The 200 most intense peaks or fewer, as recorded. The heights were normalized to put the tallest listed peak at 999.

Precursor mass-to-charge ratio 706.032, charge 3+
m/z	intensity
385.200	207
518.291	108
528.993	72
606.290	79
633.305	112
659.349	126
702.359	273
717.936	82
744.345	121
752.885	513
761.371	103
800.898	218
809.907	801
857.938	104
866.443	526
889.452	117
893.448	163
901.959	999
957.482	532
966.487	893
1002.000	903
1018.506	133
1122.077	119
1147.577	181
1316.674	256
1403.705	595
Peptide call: IAEALNTSGLQEKQDELEK, probability 99%
Chemical formula: C89H150N24O35 | Explained intensity: 90% | Bond coverage: 13 of 18
Interpreted peaks: y4 at 518.291 | y5 at 633.305 | y6 at 761.371 | y7 at 889.452 | y8 at 1018.506 | y11 at 1316.674 | y12 at 1403.705 | y12++ at 702.359 | y13++ at 752.885 | y14++ at 809.907 | y15++ at 866.443 | y16++ at 901.959 | y17++ at 966.487 | y18++ at 1002.000 | y6-NH3 at 744.345 | y14-H2O++ at 800.898 | y15-NH3++ at 857.938 | y16-NH3++ at 893.448 | y17-H2O++ at 957.482

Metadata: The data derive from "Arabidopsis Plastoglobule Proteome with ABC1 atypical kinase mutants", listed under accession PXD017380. The material is from Arabidopsis thaliana. Sample conditions: strain: Col-0; time: 2.5 weeks growth; medium: soil, 16 hour photoperiod. Proteolysis: trypsin. Measured on Q Exactive.